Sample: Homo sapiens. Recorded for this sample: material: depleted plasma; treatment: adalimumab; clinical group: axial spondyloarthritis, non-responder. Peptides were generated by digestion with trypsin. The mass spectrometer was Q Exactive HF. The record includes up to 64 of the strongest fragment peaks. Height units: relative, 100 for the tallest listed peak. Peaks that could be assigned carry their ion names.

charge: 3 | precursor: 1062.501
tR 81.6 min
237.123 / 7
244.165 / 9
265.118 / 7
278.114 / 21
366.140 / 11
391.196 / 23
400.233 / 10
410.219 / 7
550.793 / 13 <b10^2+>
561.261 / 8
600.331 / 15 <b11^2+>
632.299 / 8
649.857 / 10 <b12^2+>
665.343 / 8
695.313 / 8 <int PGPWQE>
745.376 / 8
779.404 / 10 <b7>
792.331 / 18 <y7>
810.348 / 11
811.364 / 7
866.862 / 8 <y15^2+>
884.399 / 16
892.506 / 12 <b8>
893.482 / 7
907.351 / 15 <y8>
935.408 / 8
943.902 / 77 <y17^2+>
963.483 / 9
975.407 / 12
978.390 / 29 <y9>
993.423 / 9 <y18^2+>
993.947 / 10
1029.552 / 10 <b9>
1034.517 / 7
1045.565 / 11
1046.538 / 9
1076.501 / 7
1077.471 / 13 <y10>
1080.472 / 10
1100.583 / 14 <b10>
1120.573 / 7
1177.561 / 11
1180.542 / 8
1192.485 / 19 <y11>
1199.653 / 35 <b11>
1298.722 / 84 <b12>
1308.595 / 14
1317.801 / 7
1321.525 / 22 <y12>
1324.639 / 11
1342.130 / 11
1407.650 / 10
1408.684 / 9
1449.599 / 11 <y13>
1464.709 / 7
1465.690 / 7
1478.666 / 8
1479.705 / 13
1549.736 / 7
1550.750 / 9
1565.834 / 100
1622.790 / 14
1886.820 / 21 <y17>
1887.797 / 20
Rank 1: GTELQHLLHAVVPGPWQEDVADAEEC[Carbamidomethyl]AGR at M+1
Reliability: 90%
Not ruled out: n/a
Modified residues: carbamidomethylation on C26
Calculated mass: 3183.5044 Da
Bond coverage: 14 of 28
Precursor neutral mass: 3184.481 Da (M+1 peak)